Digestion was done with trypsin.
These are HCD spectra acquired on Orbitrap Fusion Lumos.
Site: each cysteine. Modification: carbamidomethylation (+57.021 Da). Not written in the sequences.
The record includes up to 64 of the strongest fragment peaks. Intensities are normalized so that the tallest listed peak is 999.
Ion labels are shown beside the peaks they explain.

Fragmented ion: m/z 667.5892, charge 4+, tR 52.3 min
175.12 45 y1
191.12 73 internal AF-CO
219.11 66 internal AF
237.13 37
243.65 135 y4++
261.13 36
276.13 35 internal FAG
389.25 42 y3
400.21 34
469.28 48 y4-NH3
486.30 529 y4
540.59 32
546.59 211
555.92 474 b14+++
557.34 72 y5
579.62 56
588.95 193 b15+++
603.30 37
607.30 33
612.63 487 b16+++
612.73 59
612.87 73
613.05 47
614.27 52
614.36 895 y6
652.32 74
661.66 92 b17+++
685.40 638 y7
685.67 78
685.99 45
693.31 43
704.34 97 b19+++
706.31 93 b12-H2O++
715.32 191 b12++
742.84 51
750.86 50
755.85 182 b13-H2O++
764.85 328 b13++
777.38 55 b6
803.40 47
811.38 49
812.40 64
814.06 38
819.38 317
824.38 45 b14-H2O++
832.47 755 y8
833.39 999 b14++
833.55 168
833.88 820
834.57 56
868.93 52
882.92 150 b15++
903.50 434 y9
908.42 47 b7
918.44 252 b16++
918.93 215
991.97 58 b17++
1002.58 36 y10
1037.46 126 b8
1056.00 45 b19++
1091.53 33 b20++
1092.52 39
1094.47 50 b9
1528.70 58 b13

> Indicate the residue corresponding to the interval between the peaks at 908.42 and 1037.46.
The two peaks differ by 129.04; this matches glutamate (E), residue mass 129.04.

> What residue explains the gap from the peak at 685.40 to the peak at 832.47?
A residue mass of 147.07, that of phenylalanine (F), matches the observed gap of 147.07.

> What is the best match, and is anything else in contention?
CTYRPVMEGPHTVHVAFAGAPITR, very strong, 99%

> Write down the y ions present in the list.
y1, y3, y4, y5, y6, y7, y8, y9 and y10.

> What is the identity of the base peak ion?
The ion observed at m/z 833.39 is b14++. It represents the first 14 residues (CTYRPVMEGPHTVH), charge 2+.

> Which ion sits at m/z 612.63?
You are looking at b16+++ at m/z 612.63, which corresponds to the first 16 residues (CTYRPVMEGPHTVHVA), charge 3+.